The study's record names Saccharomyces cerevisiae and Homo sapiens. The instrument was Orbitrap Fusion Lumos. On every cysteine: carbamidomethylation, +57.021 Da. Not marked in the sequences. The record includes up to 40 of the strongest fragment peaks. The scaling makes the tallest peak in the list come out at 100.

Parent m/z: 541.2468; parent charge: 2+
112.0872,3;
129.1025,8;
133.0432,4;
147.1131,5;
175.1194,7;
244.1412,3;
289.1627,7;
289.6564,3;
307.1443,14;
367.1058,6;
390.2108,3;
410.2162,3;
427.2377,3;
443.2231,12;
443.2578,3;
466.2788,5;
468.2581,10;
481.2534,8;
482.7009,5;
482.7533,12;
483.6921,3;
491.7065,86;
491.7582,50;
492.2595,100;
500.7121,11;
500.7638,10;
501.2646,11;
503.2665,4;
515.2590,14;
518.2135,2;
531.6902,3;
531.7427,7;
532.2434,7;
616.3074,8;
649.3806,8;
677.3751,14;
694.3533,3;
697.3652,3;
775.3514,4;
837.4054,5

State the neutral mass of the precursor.
Taking the proton mass 1.00728 off the m/z and then multiplying by 2 gives 1080.479 Da.

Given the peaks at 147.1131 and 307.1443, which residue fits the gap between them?
The gap comes to 160.0312. The residue that fits is cysteine (C) with carbamidomethylation, residue mass 160.0306.

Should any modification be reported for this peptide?
Yes, it is modified: phosphorylation on S4.

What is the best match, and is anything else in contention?
RSPS[Phospho]APVCK - 0.85; RS[Phospho]PSAPVCK - 0.15

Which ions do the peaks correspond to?
- imm(R-NH3), 112.0872
- y1-H2O, 129.1025
- imm(C(cam)), 133.0432
- y1, 147.1131
- b2, 244.1412
- b6-H3PO4²⁺, 289.6564
- y2, 307.1443
- b4-H3PO4, 410.2162
- b5-H3PO4, 481.2534
- precursor-H3PO4²⁺, 492.2595
- y4, 503.2665
- precursor-H2O²⁺, 532.2434
- b7-H3PO4, 677.3751
- b7, 775.3514
- b8-H3PO4, 837.4054